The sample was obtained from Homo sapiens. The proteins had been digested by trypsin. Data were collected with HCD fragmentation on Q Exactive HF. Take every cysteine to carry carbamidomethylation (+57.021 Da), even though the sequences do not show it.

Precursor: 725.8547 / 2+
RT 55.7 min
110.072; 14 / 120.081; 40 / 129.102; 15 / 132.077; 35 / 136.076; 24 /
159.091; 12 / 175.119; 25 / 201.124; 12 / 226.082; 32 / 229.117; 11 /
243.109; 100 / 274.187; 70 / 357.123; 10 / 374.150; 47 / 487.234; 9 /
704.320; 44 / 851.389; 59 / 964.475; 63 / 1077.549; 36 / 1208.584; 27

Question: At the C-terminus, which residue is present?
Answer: R (arginine).

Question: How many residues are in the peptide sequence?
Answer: A total of 12 residues.

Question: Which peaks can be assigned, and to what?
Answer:
243.11 → b2
274.19 → y2
964.48 → y8
851.39 → y7
374.15 → b3
704.32 → y6
120.08 → imm(F)
1077.55 → y9
226.08 → b2-NH3
1208.58 → y10
175.12 → y1
357.12 → b3-NH3
487.23 → b4

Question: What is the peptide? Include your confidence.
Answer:
1) NQMILFGEEDVR (confidence 99%)

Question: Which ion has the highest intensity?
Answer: m/z 243.109 is identified as b2, representing the first 2 residues (NQ), charge 1+.

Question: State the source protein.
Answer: Angiotensin-converting enzyme 2 (ACE2, Q9BYF1), residues 660 to 671.

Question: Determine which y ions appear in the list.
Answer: y1, y2, y6, y7, y8, y9 and y10.